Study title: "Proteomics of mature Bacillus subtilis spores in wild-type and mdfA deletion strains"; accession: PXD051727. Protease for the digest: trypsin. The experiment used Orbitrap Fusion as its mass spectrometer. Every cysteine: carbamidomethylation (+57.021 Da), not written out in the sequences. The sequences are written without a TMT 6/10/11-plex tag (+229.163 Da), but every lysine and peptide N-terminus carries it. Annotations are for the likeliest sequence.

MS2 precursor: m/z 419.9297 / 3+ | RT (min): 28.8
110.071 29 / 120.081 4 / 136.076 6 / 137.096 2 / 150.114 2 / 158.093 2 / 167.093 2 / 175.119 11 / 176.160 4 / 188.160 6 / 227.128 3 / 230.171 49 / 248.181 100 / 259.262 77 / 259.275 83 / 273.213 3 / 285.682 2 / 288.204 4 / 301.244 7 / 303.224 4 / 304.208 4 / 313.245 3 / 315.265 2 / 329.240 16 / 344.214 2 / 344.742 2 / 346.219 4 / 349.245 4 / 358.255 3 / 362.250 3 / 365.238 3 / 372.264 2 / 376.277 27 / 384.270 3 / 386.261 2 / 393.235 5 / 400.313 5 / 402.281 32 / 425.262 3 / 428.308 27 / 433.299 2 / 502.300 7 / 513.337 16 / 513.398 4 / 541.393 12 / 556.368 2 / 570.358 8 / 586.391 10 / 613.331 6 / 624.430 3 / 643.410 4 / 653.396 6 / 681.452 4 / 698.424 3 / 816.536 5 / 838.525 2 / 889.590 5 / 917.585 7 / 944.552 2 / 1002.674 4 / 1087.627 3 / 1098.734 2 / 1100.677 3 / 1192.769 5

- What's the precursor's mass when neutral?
  Result 1256.767 Da; calc: (m/z − 1.00728) × 3.

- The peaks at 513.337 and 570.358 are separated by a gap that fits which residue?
  The peaks are 57.021 apart, matching glycine (G) with residue mass 57.021.

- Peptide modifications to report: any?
  Yes. On the peptide: oxidation on M4.

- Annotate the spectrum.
  376.277 y1, 513.337 y2, 570.358 y3, 285.682 y3^2, 329.240 b1, 428.308 b2, 541.393 b3, 653.396 y4-64, 624.430 b4-64, 681.452 b5-64, 301.244 a1, 400.313 a2, 513.398 a3, 110.071 H immonium, 230.171 tag ion

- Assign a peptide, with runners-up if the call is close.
    VVIM(ox)GHK (99%)

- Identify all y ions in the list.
  y1, y2 and y3.

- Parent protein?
  Uncharacterized ABC transporter ATP-binding protein YkpA (ykpA, O31716), residues 84 to 90.

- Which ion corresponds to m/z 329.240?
  For m/z 329.240, the assignment is b1: the first residue (V), charge 1+.

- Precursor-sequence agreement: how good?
  -0.6 ppm, based on a calculated m/z of 419.9300.